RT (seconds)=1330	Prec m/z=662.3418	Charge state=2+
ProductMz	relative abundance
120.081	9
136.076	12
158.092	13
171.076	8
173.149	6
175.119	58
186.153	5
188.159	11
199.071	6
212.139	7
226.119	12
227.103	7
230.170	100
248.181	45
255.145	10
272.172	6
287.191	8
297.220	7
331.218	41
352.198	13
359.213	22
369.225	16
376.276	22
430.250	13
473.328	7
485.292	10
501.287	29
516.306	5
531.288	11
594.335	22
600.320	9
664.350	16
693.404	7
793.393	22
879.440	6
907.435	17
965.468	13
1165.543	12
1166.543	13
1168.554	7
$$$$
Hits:
1. [+229.1629]-EAAYENLER: 99%
Modified residues: a TMT 6/10/11-plex tag on the N-terminus
Chemical formula: C54[13C]4H91N14[15N]O20
Calculated mass: 1322.6669 Da
Mass error: +1.6 ppm
Explained intensity: 56%
Backbone bonds with an ion: 7 of 8
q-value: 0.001
From protein: Melanoma inhibitory activity protein 2 (Mia2, A0A8I5ZSK4)
Position in protein: 732-740
Measured neutral mass: 1322.669 Da
Order not shown by the fragments: L7-E8
Peak identities:
mz,ion
136.08,imm. Y
158.09,y1-NH3
175.12,y1
230.17,tag ion
331.22,a1
359.21,b1
430.25,b2
501.29,b3
531.29,y4
664.35,b4
793.39,b5
879.44,a6
907.44,b6
965.47,y8

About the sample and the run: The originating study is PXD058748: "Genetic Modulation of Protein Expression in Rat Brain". Derived from Rattus norvegicus. Experimental condition: material: whole brain. Cleaved with trypsin. Spectra were recorded on Orbitrap Fusion using HCD fragmentation.